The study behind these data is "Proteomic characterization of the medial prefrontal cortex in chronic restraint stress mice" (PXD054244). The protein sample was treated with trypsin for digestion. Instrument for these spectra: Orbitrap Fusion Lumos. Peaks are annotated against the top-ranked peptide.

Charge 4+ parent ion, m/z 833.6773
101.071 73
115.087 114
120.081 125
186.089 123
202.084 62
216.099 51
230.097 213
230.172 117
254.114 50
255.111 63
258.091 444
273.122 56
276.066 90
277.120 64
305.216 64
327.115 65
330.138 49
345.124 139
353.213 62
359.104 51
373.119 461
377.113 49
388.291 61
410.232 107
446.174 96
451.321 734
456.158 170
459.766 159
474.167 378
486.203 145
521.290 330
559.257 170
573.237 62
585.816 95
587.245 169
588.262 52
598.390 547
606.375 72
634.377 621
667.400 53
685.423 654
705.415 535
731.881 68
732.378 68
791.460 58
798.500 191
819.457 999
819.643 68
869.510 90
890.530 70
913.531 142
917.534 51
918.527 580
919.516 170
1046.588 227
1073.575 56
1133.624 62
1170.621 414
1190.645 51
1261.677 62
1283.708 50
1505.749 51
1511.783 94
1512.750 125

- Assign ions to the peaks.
  101.071 is immonium Q; 120.081 is immonium F; 186.089 is AN internal; 202.084 is NS internal; 216.099 is QS internal; 230.097 is PC[Carbamidomethyl]-CO internal; 255.111 is QSG-H2O internal; 258.091 is PC[Carbamidomethyl] internal; 273.122 is QSG internal; 276.066 is C[Carbamidomethyl]D internal; 305.216 is cleaved tag; 327.115 is PC[Carbamidomethyl]S-H2O internal; 345.124 is PC[Carbamidomethyl]S internal; 359.104 is C[Carbamidomethyl]SE-H2O internal; 373.119 is PC[Carbamidomethyl]D internal; 377.113 is C[Carbamidomethyl]SE internal; 451.321 is y1; 474.167 is PC[Carbamidomethyl]SE internal; 486.203 is LPC[Carbamidomethyl]D internal; 521.290 is b2; 573.237 is PC[Carbamidomethyl]DLS internal; 585.816 is y7 2+; 598.390 is y2; 606.375 is a3; 634.377 is b3; 685.423 is y3; 705.415 is b4; 791.460 is a5; 798.500 is y4; 819.457 is b5; 890.530 is a6; 913.531 is y5; 918.527 is b6; 1046.588 is b7; 1073.575 is y6; 1133.624 is b8; 1170.621 is y7; 1190.645 is b9; 1261.677 is b10; 1283.708 is y8

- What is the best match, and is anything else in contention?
  [TMTpro]-SEIANVQSGANSLPC[Carbamidomethyl]SELPC[Carbamidomethyl]DLSFK[TMTpro]
Confidence: high, 99%

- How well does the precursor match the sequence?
  Calc. m/z 833.6753, error +2.4 ppm.

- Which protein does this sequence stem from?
  Reticulon-4 (Rtn4, Q99P72), residues 870 to 894.

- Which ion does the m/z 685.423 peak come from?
  At m/z 685.423: y3, corresponding to the last 3 residues (SFK), charge 1+.

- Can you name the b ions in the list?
  b2, b3, b4, b5, b6, b7, b8, b9 and b10.